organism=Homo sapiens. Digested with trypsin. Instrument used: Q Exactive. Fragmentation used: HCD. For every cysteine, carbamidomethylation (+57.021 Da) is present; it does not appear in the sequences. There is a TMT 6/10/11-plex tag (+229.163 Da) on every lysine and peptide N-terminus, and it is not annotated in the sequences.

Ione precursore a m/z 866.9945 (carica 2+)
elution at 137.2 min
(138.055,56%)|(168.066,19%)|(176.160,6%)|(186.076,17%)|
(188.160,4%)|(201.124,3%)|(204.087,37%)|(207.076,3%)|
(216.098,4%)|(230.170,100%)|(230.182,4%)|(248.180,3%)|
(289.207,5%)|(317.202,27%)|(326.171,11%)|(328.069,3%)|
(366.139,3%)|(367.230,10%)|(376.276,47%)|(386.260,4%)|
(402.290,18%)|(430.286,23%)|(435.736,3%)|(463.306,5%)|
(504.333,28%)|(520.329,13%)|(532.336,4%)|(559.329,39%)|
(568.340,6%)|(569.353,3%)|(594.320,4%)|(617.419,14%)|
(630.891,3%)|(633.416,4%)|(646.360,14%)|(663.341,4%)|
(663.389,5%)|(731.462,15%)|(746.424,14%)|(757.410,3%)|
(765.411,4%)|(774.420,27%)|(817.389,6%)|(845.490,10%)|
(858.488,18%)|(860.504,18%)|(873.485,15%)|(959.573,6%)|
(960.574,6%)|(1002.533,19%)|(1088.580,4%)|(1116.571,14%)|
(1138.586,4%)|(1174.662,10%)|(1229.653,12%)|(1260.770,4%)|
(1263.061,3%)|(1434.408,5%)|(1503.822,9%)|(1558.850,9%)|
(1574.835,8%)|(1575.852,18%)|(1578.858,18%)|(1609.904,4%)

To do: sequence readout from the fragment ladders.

Neutral precursor mass: 1731.974 Da, from m/z 866.9945 at charge 2+.

y series read C-terminus first; origin at water plus a proton (19.018):
y1 376.276: +357.258 = K(+229.16)
y2 504.333: +128.057 = Q
y3 617.419: +113.086 = L/I
y4 731.462: +114.043 = N
y5 860.504: +129.042 = E
y6 959.573: +99.069 = V
y8 1174.662: +215.089 = perhaps N + T, or Q + S (order unknown)
From the final y ion to the whole peptide (MH+): 558.32 = a gap, left open

b ions in order from the N-terminus, measured from a proton (1.007):
b1 317.202: +316.195 = S with the terminal +229.16
b2 430.286: +113.084 = L/I
b3 559.329: +129.043 = E
b4 646.360: +87.031 = S
b5 774.420: +128.060 = Q
b6 873.485: +99.065 = V
b7 1002.533: +129.048 = E
b8 1116.571: +114.038 = N
b9 1229.653: +113.082 = L/I
Final b -> MH+ less water: 485.32 = perhaps K(+229.16) + Q (order unknown)

The peptide matched here is SLESQVENLQK; its mass is calculated as 1731.977 Da. Telling L from I takes more than these masses.

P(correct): 0.99
Fragment ions:
376.276,y1
504.333,y2
617.419,y3
731.462,y4
860.504,y5
959.573,y6
1174.662,y8
317.202,b1
430.286,b2
559.329,b3
646.360,b4
774.420,b5
873.485,b6
1002.533,b7
1116.571,b8
1229.653,b9
289.207,a1
402.290,a2
746.424,a5
845.490,a6
1088.580,a8
858.488,precursor-17^2
216.098,SQ internal
230.170,tag ion
960.574,y6+i